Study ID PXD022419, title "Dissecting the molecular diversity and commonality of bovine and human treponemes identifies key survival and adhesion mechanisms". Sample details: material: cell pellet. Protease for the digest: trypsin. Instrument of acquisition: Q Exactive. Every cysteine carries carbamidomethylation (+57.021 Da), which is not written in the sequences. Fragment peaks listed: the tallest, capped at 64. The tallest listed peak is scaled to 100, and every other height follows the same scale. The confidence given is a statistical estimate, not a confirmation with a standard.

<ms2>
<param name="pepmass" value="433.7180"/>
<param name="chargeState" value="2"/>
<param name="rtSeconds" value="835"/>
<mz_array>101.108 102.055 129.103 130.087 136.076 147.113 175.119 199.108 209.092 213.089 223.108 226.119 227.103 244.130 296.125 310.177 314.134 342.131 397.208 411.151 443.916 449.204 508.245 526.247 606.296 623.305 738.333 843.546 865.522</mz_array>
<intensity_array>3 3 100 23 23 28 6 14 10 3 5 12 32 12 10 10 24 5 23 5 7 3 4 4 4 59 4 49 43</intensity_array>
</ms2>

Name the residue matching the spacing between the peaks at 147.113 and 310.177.
A gap of 163.064 fits tyrosine (Y), residue mass 163.063.

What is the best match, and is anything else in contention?
1. KDPESYK - 99%

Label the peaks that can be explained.
a1+ 101.108
immonium E 102.055
y1-H2O+ 129.103
y1-NH3+ 130.087
immonium Y 136.076
y1+ 147.113
int DP 213.089
b2-H2O+ 226.119
b2-NH3+ 227.103
b2+ 244.130
int PES-H2O 296.125
y2+ 310.177
int PES 314.134
int DPE 342.131
y3+ 397.208
y4-H2O+ 508.245
y4+ 526.247
y5+ 623.305
y6+ 738.333

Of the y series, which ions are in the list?
y1, y2, y3, y4, y5 and y6.

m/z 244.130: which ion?
m/z 244.130 is assigned as b2+, that is, the first 2 residues (KD), charge 1+.

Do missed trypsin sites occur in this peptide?
Count: 1. Location: after K1.